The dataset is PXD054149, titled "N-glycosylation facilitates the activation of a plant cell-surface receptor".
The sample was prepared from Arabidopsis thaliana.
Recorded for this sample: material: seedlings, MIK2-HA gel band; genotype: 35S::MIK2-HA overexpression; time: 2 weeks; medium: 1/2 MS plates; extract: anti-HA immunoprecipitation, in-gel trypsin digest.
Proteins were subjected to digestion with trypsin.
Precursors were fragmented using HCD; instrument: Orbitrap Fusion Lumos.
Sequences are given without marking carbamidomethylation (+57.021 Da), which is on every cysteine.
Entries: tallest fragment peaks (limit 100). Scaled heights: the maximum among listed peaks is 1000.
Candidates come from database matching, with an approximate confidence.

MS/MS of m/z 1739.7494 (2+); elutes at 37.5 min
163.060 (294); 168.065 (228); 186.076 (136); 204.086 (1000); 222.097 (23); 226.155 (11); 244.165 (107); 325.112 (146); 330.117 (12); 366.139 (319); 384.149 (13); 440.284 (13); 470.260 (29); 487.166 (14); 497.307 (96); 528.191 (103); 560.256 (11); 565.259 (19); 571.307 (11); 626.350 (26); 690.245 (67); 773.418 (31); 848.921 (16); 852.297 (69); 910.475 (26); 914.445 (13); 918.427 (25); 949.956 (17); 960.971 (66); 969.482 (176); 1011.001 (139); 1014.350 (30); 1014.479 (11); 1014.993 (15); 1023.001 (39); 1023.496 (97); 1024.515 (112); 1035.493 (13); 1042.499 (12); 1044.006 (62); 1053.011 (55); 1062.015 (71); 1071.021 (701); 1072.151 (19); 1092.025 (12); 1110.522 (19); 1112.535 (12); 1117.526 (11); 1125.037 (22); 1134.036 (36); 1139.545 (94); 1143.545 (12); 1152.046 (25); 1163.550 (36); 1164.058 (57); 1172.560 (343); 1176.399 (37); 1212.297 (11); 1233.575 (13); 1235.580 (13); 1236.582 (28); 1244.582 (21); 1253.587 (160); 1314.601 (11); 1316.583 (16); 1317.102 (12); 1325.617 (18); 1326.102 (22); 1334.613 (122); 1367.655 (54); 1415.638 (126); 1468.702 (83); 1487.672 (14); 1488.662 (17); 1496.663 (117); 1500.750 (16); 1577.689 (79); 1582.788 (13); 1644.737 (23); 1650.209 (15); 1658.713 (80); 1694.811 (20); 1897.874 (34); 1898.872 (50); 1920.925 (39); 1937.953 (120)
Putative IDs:
  LEN(HexNAc2Hex7)LTLDDNHFEGPVPK (high)
Modified residues: an N-glycan of composition HexNAc2Hex7 on N3
Chemical formula: C144H228N24O74
Calculated monoisotopic mass: 3477.4816 Da
Precursor mass error: +0.8 ppm
Backbone bonds with an ion: 10 of 16
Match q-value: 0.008
Observed mass: 3477.484 Da
Residues the ladder does not order: L1-L4, L6-D7, P14-V15, P16-K17
Fragment ions: 244.165 -> y2, 440.284 -> y4, 497.307 -> y5, 626.350 -> y6, 773.418 -> y7, 910.475 -> y8, 1024.515 -> y9, 1139.545 -> y10, 1367.655 -> y12, 1468.702 -> y13, 470.260 -> b4, 571.307 -> b5, 914.445 -> b8, 1694.811 -> b15, 226.155 -> y2-H2O, 168.065 -> HexNAc-2H2O, 186.076 -> HexNAc-H2O, 204.086 -> HexNAc, 366.139 -> HexHexNAc, 528.191 -> Hex2HexNAc, 969.482 -> Y0(2+), 1071.021 -> Y1(2+), 1172.560 -> Y2(2+), 1253.587 -> Y3(2+), 1334.613 -> Y4(2+), 1415.638 -> Y5(2+), 1937.953 -> Y0